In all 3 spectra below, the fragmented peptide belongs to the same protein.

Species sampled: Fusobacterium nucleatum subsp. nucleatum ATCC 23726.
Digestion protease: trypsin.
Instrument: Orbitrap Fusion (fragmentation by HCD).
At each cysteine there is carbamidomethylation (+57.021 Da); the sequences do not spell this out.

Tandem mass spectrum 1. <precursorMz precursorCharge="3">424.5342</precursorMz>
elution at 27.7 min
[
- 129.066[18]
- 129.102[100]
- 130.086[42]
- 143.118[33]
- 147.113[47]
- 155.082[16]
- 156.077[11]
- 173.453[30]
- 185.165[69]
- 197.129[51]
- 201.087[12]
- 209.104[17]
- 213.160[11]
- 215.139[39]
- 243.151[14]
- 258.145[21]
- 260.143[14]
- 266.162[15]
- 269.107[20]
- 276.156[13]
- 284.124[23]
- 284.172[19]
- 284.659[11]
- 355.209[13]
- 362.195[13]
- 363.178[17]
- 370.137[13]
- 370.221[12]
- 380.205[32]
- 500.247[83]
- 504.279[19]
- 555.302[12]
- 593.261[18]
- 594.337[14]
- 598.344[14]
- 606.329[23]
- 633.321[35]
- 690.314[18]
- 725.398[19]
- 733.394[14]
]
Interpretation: KNHMAPGEMEK
Reliability: very strong
Annotated peaks: 129.102 y1-H2O, 147.113 y1, 130.086 y1-NH3, 380.205 b3, 284.124 internal PGE, 258.145 y2-H2O, 593.261 y5, 690.314 y6, 363.178 b3-NH3, 276.156 y2, 362.195 b3-H2O

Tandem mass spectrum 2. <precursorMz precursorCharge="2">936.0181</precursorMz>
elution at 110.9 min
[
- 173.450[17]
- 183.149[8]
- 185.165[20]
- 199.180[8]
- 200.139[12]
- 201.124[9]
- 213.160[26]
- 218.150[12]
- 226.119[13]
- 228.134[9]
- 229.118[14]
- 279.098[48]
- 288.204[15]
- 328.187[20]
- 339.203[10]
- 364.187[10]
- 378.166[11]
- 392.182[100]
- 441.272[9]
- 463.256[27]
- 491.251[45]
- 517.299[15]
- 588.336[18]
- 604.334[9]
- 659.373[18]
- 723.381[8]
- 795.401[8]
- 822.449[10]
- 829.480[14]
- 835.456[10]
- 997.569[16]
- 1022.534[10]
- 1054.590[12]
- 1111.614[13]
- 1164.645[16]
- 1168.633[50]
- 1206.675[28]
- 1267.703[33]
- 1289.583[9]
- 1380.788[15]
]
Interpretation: YDLVIVGGGPAGLAAAVEAK
Reliability: very strong
Annotated peaks: 392.182 b3, 1168.633 y14, 279.098 b2, 491.251 b4, 1267.703 y15, 463.256 a4, 213.160 internal LV, 328.187 internal DLV, 185.165 internal LV-CO, 659.373 y7, 588.336 y6, 997.569 y11, 1380.788 y16, 517.299 y5, 829.480 y9, 229.118 internal DL, 226.119 internal GPA, 1111.614 y13, 218.150 y2, 1054.590 y12, 200.139 y2-H2O, 339.203 internal PAGL, 364.187 a3, 201.124 y2-NH3, 441.272 internal DLVI, 604.334 b5

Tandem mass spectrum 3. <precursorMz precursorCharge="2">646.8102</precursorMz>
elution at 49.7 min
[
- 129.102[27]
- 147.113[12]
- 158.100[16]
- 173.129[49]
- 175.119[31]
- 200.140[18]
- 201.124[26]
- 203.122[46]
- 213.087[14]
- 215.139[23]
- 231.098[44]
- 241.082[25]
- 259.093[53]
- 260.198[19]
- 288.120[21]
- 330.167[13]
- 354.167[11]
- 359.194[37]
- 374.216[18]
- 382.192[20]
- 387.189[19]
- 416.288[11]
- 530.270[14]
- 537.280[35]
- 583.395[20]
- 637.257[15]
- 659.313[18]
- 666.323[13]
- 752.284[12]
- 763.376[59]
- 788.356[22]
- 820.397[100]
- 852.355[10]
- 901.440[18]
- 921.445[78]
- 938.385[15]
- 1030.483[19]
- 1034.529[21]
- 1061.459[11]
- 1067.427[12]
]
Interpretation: EELTGPEYAQR
Reliability: very strong
Annotated peaks: 820.397 y7, 921.445 y8, 763.376 y6, 259.093 b2, 231.098 a2, 537.280 y4, 175.119 y1, 241.082 b2-H2O, 215.139 internal LT, 1034.529 y9, 382.192 y6++, 374.216 y3, 666.323 y5, 354.167 b3-H2O

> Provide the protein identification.
Pyridine nucleotide-disulfide oxidoreductase (HMPREF0397_0780, D5RC45).

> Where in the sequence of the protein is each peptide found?
YDLVIVGGGPAGLAAAVEAK (5-24), EELTGPEYAQR (59-69), KNHMAPGEMEK (386-396).

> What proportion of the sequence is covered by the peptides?
42 out of 421 residues (10%).